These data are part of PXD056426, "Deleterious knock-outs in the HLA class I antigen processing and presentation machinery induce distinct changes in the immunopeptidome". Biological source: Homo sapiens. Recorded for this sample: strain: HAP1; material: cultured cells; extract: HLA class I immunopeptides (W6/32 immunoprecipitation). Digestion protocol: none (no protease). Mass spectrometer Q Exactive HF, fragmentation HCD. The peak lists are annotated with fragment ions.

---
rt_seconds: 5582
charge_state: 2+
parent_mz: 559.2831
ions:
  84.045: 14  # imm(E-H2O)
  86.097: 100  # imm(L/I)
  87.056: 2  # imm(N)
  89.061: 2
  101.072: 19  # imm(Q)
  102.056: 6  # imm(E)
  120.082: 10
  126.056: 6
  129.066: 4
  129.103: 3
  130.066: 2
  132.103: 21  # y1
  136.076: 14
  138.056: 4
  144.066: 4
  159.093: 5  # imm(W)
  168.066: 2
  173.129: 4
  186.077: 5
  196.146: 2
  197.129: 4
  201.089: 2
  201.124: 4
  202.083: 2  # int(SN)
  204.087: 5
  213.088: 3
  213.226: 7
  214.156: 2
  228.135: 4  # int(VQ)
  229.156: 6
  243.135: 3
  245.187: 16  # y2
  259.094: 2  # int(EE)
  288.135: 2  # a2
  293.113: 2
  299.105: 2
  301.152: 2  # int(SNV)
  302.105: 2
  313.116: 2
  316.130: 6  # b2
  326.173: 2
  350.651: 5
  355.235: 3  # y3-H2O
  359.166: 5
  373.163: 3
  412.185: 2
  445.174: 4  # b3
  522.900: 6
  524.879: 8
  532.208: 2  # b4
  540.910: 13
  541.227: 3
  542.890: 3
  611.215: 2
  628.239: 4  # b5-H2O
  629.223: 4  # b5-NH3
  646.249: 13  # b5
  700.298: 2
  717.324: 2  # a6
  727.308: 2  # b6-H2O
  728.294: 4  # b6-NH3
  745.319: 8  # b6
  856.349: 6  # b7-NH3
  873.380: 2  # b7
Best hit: WEESNVQIL (0.99)
Mods: none | Chemical formula: C50H76N12O17 | Mass error: +5.8 ppm | Intensity explained: 62% | Backbone bonds with an ion: 7 of 8 | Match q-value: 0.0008 | Protein's organism: Homo sapiens